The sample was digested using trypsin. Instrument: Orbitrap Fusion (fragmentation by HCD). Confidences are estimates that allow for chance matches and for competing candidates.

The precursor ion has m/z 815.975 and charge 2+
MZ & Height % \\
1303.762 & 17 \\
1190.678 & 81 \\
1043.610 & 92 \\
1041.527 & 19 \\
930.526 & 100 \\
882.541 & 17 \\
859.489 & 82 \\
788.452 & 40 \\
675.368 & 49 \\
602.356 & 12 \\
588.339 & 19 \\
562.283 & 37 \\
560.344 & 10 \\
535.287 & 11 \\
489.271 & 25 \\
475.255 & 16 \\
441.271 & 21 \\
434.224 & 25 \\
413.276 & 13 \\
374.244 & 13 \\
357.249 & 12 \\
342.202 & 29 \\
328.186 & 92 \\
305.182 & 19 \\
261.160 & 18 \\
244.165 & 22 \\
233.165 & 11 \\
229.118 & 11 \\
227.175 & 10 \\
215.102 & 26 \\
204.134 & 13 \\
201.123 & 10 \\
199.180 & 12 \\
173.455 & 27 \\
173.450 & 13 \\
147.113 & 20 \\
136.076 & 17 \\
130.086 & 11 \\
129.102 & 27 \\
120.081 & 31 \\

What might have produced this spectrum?
VDLLFLAALLQETGK
Posterior probability: 0.99

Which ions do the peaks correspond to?
ion	m/z
y1+ +K	147.113
y2+ +G	204.134
y3+ +T	305.182
y4+ +E	434.224
y5+ +Q	562.283
y6+ +L	675.368
y7+ +L	788.452
y8+ +A	859.489
y9+ +A	930.526
y10+ +L	1043.610
y11+ +F	1190.678
y12+ +L	1303.762
b2+ +VD	215.102
b3+ +L	328.186
b4+ +L	441.271
b5+ +F	588.339
y1-H2O+	129.102
y1-NH3+	130.086
a4+	413.276
a5+	560.344
LL-CO internal	199.180
DL-CO internal	201.123
LL internal	227.175
DL internal	229.118
LF-CO internal	233.165
LF internal	261.160
DLL internal	342.202
LLF internal	374.244
DLLF internal	489.271
imm. F	120.081

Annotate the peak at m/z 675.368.
Ion: y6+. m/z: 675.368. Corresponds to the last 6 residues (LQETGK), charge 1+.

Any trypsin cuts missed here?
No site was missed.

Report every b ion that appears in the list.
b2, b3, b4 and b5.

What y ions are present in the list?
y1, y2, y3, y4, y5, y6, y7, y8, y9, y10, y11 and y12.